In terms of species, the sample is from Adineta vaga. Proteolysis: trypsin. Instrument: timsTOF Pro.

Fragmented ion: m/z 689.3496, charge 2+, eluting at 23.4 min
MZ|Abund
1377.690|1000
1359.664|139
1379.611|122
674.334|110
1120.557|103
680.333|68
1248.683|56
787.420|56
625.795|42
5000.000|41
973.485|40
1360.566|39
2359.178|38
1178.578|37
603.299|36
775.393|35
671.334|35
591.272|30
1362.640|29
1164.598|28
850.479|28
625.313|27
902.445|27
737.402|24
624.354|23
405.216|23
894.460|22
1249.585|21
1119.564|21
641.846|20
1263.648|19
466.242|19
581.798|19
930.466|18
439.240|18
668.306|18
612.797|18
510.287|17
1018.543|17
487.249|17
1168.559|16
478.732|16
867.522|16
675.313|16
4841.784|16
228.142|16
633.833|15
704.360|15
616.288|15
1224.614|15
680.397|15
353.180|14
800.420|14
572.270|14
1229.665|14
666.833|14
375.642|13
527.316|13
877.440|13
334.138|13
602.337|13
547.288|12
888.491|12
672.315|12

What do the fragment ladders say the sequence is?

The precursor, m/z 689.3496 with charge state 2+, has neutral mass 1376.685 Da.

y ions: C-terminus first, starting mass water plus a proton (19.018):
y? 466.242: +447.224 = a gap that this step does not resolve
y? 603.299: +137.057 = H
y? 674.334: +71.035 = A
y? 787.420: +113.086 = L/I
y? 902.445: +115.025 = D
y? 973.485: +71.040 = A
y? 1120.557: +147.072 = F
y? 1249.585: +129.028 = E
Going from the last y ion to the whole peptide (MH+): 128.11 = K

b ladder as read from the N-terminus, with a proton (1.007) as the base:
b? 405.216: +404.209 = a gap that this step does not resolve
b? 591.272: +186.056 = a gap (could be A + D, or E + G, in either order)
b? 704.360: +113.088 = L/I
b? 775.393: +71.033 = A

From these steps alone: KEFADLAH[447.224 Da]. L is written for L/I.

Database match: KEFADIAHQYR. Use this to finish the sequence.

Gap 447.224 -> QYR (447.223)
Total: 1376.684 Da calculated, 1376.685 Da from the precursor.

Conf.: 99%
Fragment assignments:
* 334.138 = int(FAD)
* 405.216 = b3
* 466.242 = y3
* 478.732 = y8-NH3^2
* 487.249 = y8^2
* 591.272 = b5
* 603.299 = y4
* 616.288 = y10-H2O^2
* 625.313 = y10^2
* 674.334 = y5
* 680.333 = precursor-H2O^2
* 704.360 = b6
* 775.393 = b7
* 787.420 = y6
* 894.460 = b8-H2O
* 902.445 = y7
* 973.485 = y8
* 1120.557 = y9
* 1249.585 = y10
* 1377.690 = precursor